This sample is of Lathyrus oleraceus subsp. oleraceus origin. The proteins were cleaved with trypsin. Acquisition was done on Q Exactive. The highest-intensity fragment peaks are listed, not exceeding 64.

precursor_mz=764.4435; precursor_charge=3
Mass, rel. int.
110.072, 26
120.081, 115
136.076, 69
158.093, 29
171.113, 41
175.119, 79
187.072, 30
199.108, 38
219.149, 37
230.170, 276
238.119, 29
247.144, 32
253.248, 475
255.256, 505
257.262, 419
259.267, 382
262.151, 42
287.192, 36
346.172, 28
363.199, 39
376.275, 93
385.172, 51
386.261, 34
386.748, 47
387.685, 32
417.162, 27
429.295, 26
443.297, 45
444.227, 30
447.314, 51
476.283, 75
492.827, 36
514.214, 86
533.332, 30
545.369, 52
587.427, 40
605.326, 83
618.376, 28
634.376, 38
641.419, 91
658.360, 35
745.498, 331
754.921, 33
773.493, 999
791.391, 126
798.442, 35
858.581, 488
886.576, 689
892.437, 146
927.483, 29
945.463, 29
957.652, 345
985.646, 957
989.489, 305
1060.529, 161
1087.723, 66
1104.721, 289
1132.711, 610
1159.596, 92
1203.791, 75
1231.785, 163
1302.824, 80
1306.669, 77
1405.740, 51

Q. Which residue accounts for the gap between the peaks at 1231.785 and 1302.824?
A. The gap is 71.039, which matches alanine (A), residue mass 71.037.

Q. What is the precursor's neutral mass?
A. The expression (m/z − 1.00728) × 3 evaluates to 2290.309 Da.

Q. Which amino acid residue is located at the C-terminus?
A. Residue: arginine (R).

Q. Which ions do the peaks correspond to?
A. 175.119 -> y1 +R, 262.151 -> y2 +S, 363.199 -> y3 +T, 476.283 -> y4 +I, 605.326 -> y5 +E, 791.391 -> y7 +GE, 892.437 -> y8 +T, 989.489 -> y9 +P, 1060.529 -> y10 +A, 1159.596 -> y11 +V, 1306.669 -> y12 +F, 1405.740 -> y13 +V, 587.427 -> b1 +[TMT6plex]-K[TMT6plex], 773.493 -> b3 +GE, 886.576 -> b4 +I, 985.646 -> b5 +V, 1132.711 -> b6 +F, 1231.785 -> b7 +V, 1302.824 -> b8 +A, 158.093 -> y1-NH3, 346.172 -> y3-NH3, 387.685 -> y7-NH3^2, 745.498 -> a3, 858.581 -> a4, 957.652 -> a5, 1104.721 -> a6, 1203.791 -> a7, 171.113 -> internal-VA, 187.072 -> internal-GE, 199.108 -> internal-PT, 219.149 -> internal-VF-CO, 247.144 -> internal-VF, 385.172 -> internal-PTGE, 417.162 -> internal-TGEE, 514.214 -> internal-PTGEE, 120.081 -> immonium F, 230.170 -> whole tag

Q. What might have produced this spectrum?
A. [TMT6plex]-K[TMT6plex]GEIVFVAPTGEEITSR
Estimated confidence: 99%